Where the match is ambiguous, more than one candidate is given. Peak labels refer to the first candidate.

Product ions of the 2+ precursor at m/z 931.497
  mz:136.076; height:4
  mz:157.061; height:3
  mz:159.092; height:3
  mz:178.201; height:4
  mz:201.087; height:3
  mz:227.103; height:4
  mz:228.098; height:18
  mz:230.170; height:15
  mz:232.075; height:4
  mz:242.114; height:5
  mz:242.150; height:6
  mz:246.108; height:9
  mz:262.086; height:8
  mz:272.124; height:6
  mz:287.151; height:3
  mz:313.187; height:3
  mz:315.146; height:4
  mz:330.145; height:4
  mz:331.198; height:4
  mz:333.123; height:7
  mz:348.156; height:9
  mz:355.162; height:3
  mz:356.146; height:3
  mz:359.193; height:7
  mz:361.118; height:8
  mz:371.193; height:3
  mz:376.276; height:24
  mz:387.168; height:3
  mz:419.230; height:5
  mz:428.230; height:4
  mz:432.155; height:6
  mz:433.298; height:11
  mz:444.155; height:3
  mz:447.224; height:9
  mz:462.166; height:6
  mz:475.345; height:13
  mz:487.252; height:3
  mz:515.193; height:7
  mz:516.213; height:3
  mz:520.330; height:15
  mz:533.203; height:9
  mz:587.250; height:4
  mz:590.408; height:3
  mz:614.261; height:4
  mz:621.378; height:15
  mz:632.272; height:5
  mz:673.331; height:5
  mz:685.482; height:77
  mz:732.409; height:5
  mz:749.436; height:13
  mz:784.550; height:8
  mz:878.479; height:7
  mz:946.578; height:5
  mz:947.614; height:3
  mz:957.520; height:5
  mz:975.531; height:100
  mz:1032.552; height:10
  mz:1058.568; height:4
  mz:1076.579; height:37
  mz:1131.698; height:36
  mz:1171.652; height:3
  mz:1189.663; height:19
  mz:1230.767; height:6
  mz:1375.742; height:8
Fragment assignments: y1 +K(+229.16) at 376.276; y2 +G at 433.298; y3 +S at 520.330; y4 +T at 621.378; y5 +Q at 749.436; y6 +E at 878.479; y7 +P at 975.531; y8 +T at 1076.579; y9 +L at 1189.663; y10 +W at 1375.742; b3 +SSA at 246.108; b4 +L at 359.193; b5 +Q at 487.252; b6 +W at 673.331; y5-17 at 732.409; y7-18 at 957.520; y8-18 at 1058.568; y9-18 at 1171.652; b2-18 at 157.061; b3-18 at 228.098; a4 at 331.198; int PE at 227.103; int LQ at 242.150; int QW-28 at 287.151; int ALQ at 313.187; int QW at 315.146; int PEQ at 355.162; int LQW at 428.230; Imm-W at 159.092; cleaved tag at 230.170
First choice: SSALQWLTPEQTSGK(+229.16)
Posterior probability: 99%
Next best: nothing close
Modified residues: a TMT 6/10/11-plex tag on K15
Formula: C79[13C]4H133N20[15N]O27
Share of listed intensity explained: 55%
Bonds covered: 12 of 14
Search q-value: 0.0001
Organism: Mus musculus
Precursor neutral mass: 1860.979 Da
Order not shown by the fragments: S1-A3

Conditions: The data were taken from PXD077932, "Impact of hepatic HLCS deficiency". Taxon: Mus musculus. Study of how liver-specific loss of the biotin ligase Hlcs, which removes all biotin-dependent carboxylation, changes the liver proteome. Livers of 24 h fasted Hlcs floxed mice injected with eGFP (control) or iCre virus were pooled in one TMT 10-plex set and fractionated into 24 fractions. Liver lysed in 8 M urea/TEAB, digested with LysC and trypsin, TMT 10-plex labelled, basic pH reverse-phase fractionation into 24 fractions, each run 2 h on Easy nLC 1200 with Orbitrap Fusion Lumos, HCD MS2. Sample conditions: run type: fraction series; material: liver; genotype: Hlcs floxed; time: 24 h fasted; tmt mix: eGFP-injected control and iCre-injected Hlcs liver knockout; fraction: 1. The digesting enzyme was trypsin. Tandem mass spectra were obtained on Orbitrap Fusion Lumos by means of HCD fragmentation.